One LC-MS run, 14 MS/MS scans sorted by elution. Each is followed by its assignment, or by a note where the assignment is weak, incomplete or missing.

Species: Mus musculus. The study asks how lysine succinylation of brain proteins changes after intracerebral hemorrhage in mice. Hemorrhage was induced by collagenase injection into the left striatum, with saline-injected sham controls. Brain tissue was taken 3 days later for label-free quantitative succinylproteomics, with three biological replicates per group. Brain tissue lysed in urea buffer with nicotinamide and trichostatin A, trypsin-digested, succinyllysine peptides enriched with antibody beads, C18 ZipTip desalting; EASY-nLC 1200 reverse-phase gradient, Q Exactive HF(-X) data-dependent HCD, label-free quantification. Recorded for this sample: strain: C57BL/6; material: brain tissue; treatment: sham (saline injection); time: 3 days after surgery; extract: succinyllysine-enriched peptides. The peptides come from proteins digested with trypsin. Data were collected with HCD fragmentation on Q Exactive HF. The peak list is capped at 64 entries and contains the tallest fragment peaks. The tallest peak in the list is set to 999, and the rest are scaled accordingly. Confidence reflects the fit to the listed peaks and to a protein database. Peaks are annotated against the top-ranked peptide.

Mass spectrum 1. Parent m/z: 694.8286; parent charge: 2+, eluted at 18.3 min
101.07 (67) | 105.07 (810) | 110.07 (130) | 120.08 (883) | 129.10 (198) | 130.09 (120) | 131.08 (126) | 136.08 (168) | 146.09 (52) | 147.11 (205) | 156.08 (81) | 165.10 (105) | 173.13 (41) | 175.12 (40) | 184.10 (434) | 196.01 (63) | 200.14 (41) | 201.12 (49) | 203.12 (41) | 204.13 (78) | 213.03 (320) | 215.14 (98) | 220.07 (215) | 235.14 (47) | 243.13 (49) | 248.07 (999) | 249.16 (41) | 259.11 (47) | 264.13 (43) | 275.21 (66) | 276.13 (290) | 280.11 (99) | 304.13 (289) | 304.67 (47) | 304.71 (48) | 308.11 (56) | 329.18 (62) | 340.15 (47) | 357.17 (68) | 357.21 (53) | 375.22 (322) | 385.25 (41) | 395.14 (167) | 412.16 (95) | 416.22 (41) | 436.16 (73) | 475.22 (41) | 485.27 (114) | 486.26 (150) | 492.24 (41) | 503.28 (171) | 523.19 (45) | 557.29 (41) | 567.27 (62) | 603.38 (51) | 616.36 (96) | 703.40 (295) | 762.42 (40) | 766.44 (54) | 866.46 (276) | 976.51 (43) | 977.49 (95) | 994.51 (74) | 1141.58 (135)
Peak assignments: immonium Q at 101.07 | immonium F at 120.08 | y1-H2O at 129.10 | y1-NH3 at 130.09 | immonium Y at 136.08 | y1 at 147.11 | internal SI-CO at 173.13 | internal SI at 201.12 | a2 at 220.07 | b2 at 248.07 | internal FQ at 276.13 | internal C(+57.02)F-CO at 280.11 | internal C(+57.02)F at 308.11 | internal SIQ at 329.18 | internal QK(+100.02) at 357.17 | y2-H2O at 357.21 | y2 at 375.22 | b3 at 395.14 | internal C(+57.02)FQ at 436.16 | y3-H2O at 485.27 | y3-NH3 at 486.26 | internal QYSI at 492.24 | y3 at 503.28 | b4 at 523.19 | internal SIQK(+100.02) at 557.29 | y4 at 616.36 | y5 at 703.40 | y6 at 866.46 | y7-H2O at 976.51 | y7-NH3 at 977.49 | y7 at 994.51 | y8 at 1141.58
Potential peptides: {"SC(+57.02)FQYSIQK(+100.02)K": "very likely, 90%"}
Elemental formula: C61H93N15O20S; Bond coverage: 8 of 9; Organism: Mus musculus; Specificity: one end was not made by the enzyme

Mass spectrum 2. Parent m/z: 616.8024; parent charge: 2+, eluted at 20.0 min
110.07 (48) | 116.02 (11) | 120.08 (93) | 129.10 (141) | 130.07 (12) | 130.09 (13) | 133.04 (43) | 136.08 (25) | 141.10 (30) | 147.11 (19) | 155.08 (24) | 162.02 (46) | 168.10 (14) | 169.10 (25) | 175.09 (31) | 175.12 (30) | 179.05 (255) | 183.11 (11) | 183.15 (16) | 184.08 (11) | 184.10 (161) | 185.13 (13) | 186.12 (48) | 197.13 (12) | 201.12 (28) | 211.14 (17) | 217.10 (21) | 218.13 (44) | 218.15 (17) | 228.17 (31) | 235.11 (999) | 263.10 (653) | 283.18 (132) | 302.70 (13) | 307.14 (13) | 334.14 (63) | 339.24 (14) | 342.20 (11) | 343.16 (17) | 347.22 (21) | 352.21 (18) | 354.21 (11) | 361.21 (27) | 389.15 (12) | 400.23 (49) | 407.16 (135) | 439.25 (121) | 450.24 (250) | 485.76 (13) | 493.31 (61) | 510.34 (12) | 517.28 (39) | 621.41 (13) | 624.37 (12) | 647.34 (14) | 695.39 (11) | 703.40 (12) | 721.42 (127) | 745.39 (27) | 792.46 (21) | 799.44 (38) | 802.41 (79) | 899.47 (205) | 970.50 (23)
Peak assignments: immonium F at 120.08 | immonium C(cam) at 133.04 | internal AP-CO at 141.10 | internal PG at 155.08 | internal AP at 169.10 | y1 at 179.05 | internal PL-CO at 183.15 | internal GK at 186.12 | internal PL at 211.14 | a2 at 235.11 | b2 at 263.10 | internal PGK at 283.18 | b3 at 334.14 | internal KPL at 339.24 | internal LK(+100.02) at 342.20 | internal APGK at 354.21 | y2-H2O at 389.15 | y2 at 407.16 | internal PLK(+100.02) at 439.25 | y7^2+ at 450.24 | y8^2+ at 485.76 | internal PGKPL at 493.31 | internal PGKPLK(+100.02) at 721.42 | y5 at 745.39 | y6 at 802.41 | y7 at 899.47 | y8 at 970.50
Potential peptides: {"DFAPGKPLK(+100.02)C(+57.02)": "likely, 70%", "DFAPGK(+100.02)PLKC(+57.02)": "long shot, 20%"}
Organism: Mus musculus

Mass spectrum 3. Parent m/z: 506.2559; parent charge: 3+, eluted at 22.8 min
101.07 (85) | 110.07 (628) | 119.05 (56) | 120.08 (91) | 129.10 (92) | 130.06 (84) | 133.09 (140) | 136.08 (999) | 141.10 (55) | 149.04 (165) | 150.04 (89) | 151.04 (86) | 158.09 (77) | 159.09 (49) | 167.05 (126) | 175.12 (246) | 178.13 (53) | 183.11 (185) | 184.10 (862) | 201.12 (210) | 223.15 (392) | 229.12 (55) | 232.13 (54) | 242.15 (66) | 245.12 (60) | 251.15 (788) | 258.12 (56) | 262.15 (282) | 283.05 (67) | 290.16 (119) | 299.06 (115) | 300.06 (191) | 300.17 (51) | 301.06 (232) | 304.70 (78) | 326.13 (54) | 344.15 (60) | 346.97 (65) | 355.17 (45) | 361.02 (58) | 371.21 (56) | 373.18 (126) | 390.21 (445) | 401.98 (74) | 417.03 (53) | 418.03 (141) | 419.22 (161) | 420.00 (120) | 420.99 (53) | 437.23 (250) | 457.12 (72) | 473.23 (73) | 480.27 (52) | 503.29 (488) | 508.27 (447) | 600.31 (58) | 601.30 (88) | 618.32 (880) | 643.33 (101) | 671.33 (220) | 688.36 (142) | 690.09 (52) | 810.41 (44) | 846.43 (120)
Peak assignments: immonium Q at 101.07 | immonium H at 110.07 | immonium Y at 136.08 | y1-NH3 at 158.09 | immonium W at 159.09 | y1 at 175.12 | internal DL-CO at 201.12 | a2 at 223.15 | internal DL at 229.12 | internal LQ at 242.15 | y2-NH3 at 245.12 | b2 at 251.15 | internal WA at 258.12 | y2 at 262.15 | internal LW at 300.17 | internal K(+100.02)D at 344.15 | internal LWA at 371.21 | y3-NH3 at 373.18 | y3 at 390.21 | b3-H2O at 419.22 | b3 at 437.23 | a4 at 480.27 | y4 at 503.29 | b4 at 508.27 | y5-H2O at 600.31 | y5-NH3 at 601.30 | y5 at 618.32 | a5 at 643.33 | b5 at 671.33 | y6 at 846.43
Potential peptides: {"HLWAYK(+100.02)DLQSR": "very likely, 90%"}
Elemental formula: C69H101N19O20; Bond coverage: 9 of 10; Organism: Mus musculus; Specificity: one end was not made by the enzyme

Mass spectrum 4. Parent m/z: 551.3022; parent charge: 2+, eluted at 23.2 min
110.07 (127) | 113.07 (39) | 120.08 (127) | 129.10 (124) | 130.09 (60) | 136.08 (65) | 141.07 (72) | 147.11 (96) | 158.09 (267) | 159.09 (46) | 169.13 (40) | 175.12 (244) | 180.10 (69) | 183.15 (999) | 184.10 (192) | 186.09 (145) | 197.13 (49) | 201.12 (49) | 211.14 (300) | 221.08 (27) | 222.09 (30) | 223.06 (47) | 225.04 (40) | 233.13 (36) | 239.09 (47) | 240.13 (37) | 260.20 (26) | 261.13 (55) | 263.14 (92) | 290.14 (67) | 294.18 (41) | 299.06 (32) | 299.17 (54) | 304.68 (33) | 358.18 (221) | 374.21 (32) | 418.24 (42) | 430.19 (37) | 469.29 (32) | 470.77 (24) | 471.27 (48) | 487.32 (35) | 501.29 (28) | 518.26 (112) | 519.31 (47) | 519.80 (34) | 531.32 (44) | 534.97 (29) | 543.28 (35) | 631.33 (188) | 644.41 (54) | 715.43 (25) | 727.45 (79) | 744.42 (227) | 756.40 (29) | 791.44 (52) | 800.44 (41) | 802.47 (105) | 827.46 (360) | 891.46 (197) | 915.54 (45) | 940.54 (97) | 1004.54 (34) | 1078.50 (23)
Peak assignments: y1-NH3 at 158.09 | y1 at 175.12 | a2 at 183.15 | b2 at 211.14 | internal IM(+15.99)-CO at 233.13 | internal IM(+15.99) at 261.13 | y2 at 290.14 | b3-CH4SO at 294.18 | b3 at 358.18 | internal IM(+15.99)L at 374.21 | b4 at 471.27 | y3 at 518.26 | y4 at 631.33 | y5 at 744.42 | y6-CH4SO at 827.46 | y6 at 891.46 | y7-CH4SO at 940.54 | y7 at 1004.54
Potential peptides: {"PIM(+15.99)LLK(+100.02)DR": "very likely, 90%"}
Elemental formula: C48H84N12O15S; Bond coverage: 7 of 7; Organism: Mus musculus; Specificity: one end was not made by the enzyme

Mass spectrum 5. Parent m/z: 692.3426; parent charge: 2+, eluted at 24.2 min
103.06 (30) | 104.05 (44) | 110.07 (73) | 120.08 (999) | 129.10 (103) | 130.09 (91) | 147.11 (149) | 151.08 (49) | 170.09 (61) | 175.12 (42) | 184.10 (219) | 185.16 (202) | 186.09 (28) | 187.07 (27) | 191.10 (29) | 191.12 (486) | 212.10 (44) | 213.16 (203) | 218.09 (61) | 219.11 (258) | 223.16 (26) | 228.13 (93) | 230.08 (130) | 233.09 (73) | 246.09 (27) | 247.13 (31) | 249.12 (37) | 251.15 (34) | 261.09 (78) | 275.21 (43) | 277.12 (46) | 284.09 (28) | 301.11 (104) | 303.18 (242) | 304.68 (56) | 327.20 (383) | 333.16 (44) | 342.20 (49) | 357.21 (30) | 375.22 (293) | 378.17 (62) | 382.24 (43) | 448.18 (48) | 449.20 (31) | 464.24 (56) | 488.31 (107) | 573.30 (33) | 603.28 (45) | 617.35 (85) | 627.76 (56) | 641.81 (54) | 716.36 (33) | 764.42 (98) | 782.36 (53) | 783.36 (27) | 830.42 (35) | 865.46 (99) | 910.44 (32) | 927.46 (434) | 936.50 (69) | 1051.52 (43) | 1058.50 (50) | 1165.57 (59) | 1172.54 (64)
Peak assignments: immonium F at 120.08 | y1-H2O at 129.10 | y1-NH3 at 130.09 | y1 at 147.11 | internal AN at 186.09 | internal DA at 187.07 | a2 at 191.12 | b2 at 219.11 | internal ND at 230.08 | internal TF at 249.12 | internal FE at 277.12 | internal AND at 301.11 | b3 at 333.16 | internal IK(+100.02) at 342.20 | y2-H2O at 357.21 | y2 at 375.22 | internal TFE at 378.17 | b4 at 448.18 | internal ATFE at 449.20 | y3 at 488.31 | y4 at 617.35 | y5 at 764.42 | y6 at 865.46 | y7 at 936.50 | y8 at 1051.52 | y9 at 1165.57
Potential peptides: {"FANDATFEIK(+100.02)K": "very likely, 90%"}
Elemental formula: C63H94N14O21; Bond coverage: 9 of 10; Organism: Mus musculus; Specificity: one end was not made by the enzyme

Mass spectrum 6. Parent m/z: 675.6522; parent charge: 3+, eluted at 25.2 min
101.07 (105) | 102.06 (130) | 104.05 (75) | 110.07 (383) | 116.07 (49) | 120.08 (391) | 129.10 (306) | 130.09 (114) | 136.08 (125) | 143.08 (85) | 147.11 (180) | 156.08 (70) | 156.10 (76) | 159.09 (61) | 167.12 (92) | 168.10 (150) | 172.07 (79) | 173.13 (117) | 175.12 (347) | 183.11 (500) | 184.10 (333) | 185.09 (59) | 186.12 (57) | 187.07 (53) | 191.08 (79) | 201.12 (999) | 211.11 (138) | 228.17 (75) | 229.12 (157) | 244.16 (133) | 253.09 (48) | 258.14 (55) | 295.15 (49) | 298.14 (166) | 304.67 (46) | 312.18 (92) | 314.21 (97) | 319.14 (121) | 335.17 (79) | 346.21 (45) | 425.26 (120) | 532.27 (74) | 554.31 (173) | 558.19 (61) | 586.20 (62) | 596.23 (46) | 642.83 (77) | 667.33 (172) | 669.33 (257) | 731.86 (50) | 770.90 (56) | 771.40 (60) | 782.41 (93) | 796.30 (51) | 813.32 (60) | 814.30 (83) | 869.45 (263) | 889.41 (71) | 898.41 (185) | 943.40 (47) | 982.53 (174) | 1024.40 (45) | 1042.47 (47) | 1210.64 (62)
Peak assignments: a1 at 102.06 | immonium M at 104.05 | immonium H at 110.07 | y1 at 175.12 | a2 at 201.12 | b2-H2O at 211.11 | b2 at 229.12 | internal DH at 253.09 | b3-H2O at 298.14 | y2 at 312.18 | internal LSL at 314.21 | y5^2+ at 335.17 | y3 at 425.26 | y4 at 554.31 | y5 at 669.33 | y11^2+ at 731.86 | y6 at 782.41 | b7-H2O at 796.30 | b7 at 814.30 | y7 at 869.45 | y14-H2O^2+ at 889.41 | y14^2+ at 898.41 | y8 at 982.53 | b8-H2O at 1024.40 | y9 at 1210.64
Potential peptides: {"EVSMDDHK(+100.02)LSLDELHR picked at isotope +1": "very likely, 90%"}
Elemental formula: C84H134N24O32S; Bond coverage: 11 of 15; Organism: Mus musculus

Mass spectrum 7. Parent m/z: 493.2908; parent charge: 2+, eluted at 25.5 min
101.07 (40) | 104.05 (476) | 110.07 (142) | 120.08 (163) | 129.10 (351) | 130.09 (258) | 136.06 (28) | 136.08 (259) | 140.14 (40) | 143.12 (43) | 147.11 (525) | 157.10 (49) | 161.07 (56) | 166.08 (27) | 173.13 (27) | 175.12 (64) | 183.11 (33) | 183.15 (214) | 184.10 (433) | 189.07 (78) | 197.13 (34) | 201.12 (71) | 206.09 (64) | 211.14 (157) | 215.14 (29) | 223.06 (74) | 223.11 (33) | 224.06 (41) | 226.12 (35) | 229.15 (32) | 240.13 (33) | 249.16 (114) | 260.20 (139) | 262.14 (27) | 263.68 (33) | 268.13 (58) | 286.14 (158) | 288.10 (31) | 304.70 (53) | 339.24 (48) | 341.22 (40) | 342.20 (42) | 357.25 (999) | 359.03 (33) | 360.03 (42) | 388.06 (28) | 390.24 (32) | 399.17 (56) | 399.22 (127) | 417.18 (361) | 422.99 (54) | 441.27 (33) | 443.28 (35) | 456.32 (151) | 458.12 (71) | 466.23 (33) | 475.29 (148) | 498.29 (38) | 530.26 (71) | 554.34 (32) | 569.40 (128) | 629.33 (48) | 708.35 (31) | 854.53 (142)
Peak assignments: immonium M at 104.05 | y1-H2O at 129.10 | y1-NH3 at 130.09 | y1 at 147.11 | a2 at 161.07 | internal PL-CO at 183.15 | b2 at 189.07 | internal VP at 197.13 | internal PL at 211.14 | y2 at 260.20 | internal GK(+100.02) at 286.14 | y3-H2O at 339.24 | internal K(+100.02)L at 342.20 | y3 at 357.25 | b3-H2O at 399.17 | internal GK(+100.02)L at 399.22 | b3 at 417.18 | internal K(+100.02)LV at 441.27 | y4 at 456.32 | internal GK(+100.02)LV at 498.29 | b4 at 530.26 | y5 at 569.40 | b5 at 629.33 | y7 at 854.53
Potential peptides: {"MGK(+100.02)LVPLK": "very likely, 90%"}
Elemental formula: C45H80N10O12S; Bond coverage: 7 of 7; Organism: Mus musculus; Specificity: one end was not made by the enzyme

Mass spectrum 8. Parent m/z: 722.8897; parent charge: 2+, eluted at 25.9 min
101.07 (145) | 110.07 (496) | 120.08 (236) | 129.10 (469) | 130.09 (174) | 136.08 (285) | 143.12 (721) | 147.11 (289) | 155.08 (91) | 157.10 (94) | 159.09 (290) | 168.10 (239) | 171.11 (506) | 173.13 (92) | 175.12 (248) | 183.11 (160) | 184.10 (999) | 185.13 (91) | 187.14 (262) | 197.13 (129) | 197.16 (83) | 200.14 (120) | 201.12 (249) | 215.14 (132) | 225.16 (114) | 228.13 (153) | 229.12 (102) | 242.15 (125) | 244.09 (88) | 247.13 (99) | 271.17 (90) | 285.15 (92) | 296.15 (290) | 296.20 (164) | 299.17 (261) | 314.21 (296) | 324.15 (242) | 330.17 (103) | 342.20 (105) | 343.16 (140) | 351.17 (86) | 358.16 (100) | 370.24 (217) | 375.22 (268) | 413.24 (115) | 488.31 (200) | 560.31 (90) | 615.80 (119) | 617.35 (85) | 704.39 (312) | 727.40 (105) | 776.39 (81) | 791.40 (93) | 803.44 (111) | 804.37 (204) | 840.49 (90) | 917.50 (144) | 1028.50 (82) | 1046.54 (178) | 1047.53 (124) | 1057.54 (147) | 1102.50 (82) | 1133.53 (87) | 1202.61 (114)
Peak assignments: y1-H2O at 129.10 | y1-NH3 at 130.09 | a2 at 143.12 | y1 at 147.11 | b2 at 171.11 | internal AGV at 228.13 | b3 at 242.15 | a4 at 271.17 | b4 at 299.17 | internal SEL at 330.17 | internal VEN at 343.16 | y2 at 375.22 | y3 at 488.31 | y4 at 617.35 | y5 at 704.39 | y6 at 803.44 | y7 at 917.50 | y8 at 1046.54 | y10 at 1202.61
Potential peptides: {"GLAGVENVSELK(+100.02)K picked at isotope +1": "likely, 75%", "anything else": "long shot, 25%"}

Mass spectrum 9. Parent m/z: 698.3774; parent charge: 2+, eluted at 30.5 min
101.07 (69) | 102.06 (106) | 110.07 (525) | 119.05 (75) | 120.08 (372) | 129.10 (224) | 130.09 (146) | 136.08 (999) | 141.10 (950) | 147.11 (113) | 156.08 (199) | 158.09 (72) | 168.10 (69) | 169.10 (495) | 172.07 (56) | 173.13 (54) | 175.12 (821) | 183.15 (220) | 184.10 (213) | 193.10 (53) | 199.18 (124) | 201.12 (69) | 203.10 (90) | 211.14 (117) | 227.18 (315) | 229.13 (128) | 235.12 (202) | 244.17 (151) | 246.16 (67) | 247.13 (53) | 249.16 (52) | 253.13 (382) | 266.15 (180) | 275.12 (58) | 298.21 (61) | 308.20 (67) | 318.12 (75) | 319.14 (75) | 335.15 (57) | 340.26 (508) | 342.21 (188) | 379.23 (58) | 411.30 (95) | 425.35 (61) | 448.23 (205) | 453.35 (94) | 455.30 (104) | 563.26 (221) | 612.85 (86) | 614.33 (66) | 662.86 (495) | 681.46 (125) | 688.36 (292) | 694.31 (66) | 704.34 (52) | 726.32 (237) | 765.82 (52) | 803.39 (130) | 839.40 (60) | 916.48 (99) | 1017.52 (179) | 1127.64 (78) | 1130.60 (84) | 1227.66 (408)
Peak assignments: a2 at 141.10 | y1-NH3 at 158.09 | b2 at 169.10 | y1 at 175.12 | b3 at 266.15 | internal PPL at 308.20 | b4 at 379.23 | y10^2+ at 614.33 | y11^2+ at 662.86 | y5 at 688.36 | y6 at 803.39 | y7 at 916.48 | y8 at 1017.52 | y9 at 1130.60 | y10 at 1227.66
Potential peptides: {"APPLTLDGIK(+100.02)DR": "very likely, 90%"}
Elemental formula: C61H102N16O21; Bond coverage: 8 of 11; Organism: Mus musculus; Specificity: one end was not made by the enzyme

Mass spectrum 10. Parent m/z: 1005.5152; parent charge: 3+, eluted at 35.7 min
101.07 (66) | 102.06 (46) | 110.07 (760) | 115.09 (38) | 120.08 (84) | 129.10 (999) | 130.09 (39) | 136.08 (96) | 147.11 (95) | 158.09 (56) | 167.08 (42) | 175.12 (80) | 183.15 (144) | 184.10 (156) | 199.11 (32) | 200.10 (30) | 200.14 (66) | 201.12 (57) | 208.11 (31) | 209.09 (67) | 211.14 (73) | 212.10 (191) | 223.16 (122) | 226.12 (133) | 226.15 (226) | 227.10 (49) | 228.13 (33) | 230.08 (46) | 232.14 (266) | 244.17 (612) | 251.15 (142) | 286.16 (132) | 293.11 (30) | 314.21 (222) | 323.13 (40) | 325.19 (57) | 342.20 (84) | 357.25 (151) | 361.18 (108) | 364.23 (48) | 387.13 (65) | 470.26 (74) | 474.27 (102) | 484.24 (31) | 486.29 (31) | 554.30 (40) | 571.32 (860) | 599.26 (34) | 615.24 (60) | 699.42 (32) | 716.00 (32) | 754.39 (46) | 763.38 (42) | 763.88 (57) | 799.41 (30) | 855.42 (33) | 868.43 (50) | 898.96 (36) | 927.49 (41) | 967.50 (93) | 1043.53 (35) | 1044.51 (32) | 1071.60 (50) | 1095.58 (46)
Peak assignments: immonium Q at 101.07 | immonium E at 102.06 | immonium H at 110.07 | immonium F at 120.08 | y1-H2O at 129.10 | y1-NH3 at 130.09 | immonium Y at 136.08 | y1 at 147.11 | a1 at 201.12 | y2-H2O at 226.15 | y2 at 244.17 | a2 at 314.21 | b2 at 342.20 | y3 at 357.25 | internal PEC(+57.02) at 387.13 | b3 at 470.26 | b5 at 754.39 | b13^2+ at 855.42 | b6 at 868.43 | b7 at 967.50 | y10 at 1071.60 | b8 at 1095.58
Potential peptides: {"K(+100.02)IQFHNVKPEC(+57.02)LDAYNSLTEAVLPK": "toss-up, 40%", "anything else": "toss-up, 60%"}

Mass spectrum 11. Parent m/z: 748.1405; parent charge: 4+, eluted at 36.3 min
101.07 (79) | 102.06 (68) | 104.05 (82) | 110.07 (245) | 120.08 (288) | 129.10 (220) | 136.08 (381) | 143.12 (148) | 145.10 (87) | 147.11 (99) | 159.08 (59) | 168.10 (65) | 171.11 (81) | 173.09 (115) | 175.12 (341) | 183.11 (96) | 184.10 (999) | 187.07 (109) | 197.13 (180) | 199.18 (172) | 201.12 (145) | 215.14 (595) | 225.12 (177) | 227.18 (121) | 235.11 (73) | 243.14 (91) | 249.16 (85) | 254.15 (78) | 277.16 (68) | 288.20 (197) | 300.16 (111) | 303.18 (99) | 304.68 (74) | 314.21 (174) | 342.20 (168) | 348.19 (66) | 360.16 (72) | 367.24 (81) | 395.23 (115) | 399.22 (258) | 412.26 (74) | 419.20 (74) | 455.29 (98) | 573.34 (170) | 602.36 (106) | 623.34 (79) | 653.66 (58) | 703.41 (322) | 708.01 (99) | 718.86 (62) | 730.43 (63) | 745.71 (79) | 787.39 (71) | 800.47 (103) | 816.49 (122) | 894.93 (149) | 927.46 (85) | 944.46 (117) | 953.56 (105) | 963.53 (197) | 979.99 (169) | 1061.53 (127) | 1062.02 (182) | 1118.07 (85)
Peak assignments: a1 at 102.06 | immonium H at 110.07 | immonium Y at 136.08 | internal LG-CO at 143.12 | internal TG at 159.08 | internal LG at 171.11 | y1 at 175.12 | internal AD at 187.07 | internal LL-CO at 199.18 | a2 at 215.14 | b2-H2O at 225.12 | internal LL at 227.18 | internal YA at 235.11 | b2 at 243.14 | internal LY-CO at 249.16 | internal LY at 277.16 | y2 at 288.20 | b3 at 300.16 | internal LK(+100.02)-CO at 314.21 | internal LK(+100.02) at 342.20 | internal LYA at 348.19 | b4-H2O at 395.23 | internal GLK(+100.02) at 399.22 | internal LK(+100.02)L at 455.29 | y6 at 602.36 | b5-H2O at 623.34 | y18^3+ at 653.66 | y7 at 703.41 | y19^3+ at 708.01 | y13^2+ at 718.86 | y20^3+ at 745.71 | y14^2+ at 787.39 | y8 at 816.49 | y16^2+ at 894.93 | y17^2+ at 944.46 | y9 at 953.56 | y18^2+ at 979.99 | y19^2+ at 1061.53 | y19^2+ isotope at 1062.02 | y20^2+ at 1118.07
Potential peptides: {"ELGLK(+100.02)LLYAVNTHC(+57.02)HADHITGTGVLR picked at isotope +1": "very likely, 90%"}
Elemental formula: C131H210N38O40S; Bond coverage: 15 of 25; Organism: Mus musculus

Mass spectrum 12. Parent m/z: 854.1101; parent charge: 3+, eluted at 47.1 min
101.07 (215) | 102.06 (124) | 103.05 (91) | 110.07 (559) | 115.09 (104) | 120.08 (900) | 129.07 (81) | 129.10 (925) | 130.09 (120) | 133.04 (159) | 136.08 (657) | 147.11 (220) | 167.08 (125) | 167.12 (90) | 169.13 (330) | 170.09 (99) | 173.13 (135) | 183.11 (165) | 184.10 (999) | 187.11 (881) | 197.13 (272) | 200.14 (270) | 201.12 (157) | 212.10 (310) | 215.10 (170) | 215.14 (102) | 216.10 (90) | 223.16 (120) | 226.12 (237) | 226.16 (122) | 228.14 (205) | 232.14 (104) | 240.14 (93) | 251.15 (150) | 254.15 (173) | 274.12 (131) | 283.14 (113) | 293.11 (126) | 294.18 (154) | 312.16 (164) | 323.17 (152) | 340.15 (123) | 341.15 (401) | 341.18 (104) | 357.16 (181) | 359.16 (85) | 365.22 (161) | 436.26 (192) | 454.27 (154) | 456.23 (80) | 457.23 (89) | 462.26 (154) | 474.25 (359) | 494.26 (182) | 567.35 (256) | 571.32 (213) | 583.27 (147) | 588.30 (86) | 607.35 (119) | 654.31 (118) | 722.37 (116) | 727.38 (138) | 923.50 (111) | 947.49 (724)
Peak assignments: immonium Q at 101.07 | immonium E at 102.06 | immonium F at 120.08 | y1-H2O at 129.10 | y1-NH3 at 130.09 | immonium C(cam) at 133.04 | y1 at 147.11 | y3^2+ at 183.11 | a2 at 187.11 | b2 at 215.10 | internal PVG at 254.15 | y2 at 294.18 | b3 at 312.16 | internal PQD at 341.15 | internal PVGS at 341.18 | y3 at 365.22 | internal PVGSI at 454.27 | internal VEK(+100.02) at 457.23 | y8^2+ at 474.25 | y4 at 494.26 | internal PVGSII at 567.35 | internal EK(+100.02)PQ at 583.27 | y9^2+ at 588.30 | y5 at 607.35 | internal PQDIEA at 654.31 | y6 at 722.37 | y8 at 947.49
Potential peptides: {"DVPVGSIIC(+57.02)ITVEK(+100.02)PQDIEAFK picked at isotope +2": "toss-up, 40%", "anything else": "toss-up, 60%"}

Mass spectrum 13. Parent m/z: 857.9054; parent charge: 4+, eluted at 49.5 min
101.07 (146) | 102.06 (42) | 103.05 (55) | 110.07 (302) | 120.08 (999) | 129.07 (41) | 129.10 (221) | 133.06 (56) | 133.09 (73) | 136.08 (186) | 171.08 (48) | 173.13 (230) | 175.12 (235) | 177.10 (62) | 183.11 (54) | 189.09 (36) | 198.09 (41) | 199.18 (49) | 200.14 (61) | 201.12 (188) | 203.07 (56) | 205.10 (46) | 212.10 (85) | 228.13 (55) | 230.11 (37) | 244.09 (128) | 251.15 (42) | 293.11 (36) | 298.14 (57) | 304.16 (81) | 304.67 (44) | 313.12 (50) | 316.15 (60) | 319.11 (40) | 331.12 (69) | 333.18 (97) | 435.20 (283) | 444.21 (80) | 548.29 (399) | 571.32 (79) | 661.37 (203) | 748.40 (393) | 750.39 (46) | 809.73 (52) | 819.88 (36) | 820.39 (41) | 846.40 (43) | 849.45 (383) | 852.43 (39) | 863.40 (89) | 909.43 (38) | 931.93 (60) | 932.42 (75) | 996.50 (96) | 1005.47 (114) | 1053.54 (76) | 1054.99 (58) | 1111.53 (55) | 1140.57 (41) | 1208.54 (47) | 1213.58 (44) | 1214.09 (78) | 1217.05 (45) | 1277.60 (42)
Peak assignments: -
Potential peptides: not identified

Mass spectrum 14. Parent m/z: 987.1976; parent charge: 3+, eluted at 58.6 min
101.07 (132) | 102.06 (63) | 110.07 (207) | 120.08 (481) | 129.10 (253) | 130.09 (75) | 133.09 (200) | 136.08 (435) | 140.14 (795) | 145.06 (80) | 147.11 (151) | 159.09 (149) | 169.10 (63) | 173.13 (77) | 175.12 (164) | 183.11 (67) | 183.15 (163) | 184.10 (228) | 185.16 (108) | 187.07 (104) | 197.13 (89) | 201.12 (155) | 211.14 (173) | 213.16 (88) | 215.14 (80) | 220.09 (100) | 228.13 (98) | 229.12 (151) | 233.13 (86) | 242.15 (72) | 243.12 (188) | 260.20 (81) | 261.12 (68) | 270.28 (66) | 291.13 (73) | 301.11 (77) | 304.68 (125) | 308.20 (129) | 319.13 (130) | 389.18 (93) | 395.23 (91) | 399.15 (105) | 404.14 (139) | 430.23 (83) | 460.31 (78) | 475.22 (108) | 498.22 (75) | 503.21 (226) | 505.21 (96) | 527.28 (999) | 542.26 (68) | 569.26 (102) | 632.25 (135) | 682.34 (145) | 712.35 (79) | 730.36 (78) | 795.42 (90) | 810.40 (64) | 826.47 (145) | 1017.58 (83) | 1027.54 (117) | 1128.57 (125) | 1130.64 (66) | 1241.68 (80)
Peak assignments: immonium Q at 101.07 | immonium E at 102.06 | immonium F at 120.08 | y1 at 175.12 | a3 at 228.13 | b7 at 712.35 | y7 at 826.47 | y9 at 1027.54 | b11-H2O at 1128.57 | y11 at 1241.68
Potential peptides: {"TGPLVEDFLSSFQVVVLTNSPLEAQLR": "toss-up, 60%", "anything else": "toss-up, 40%"}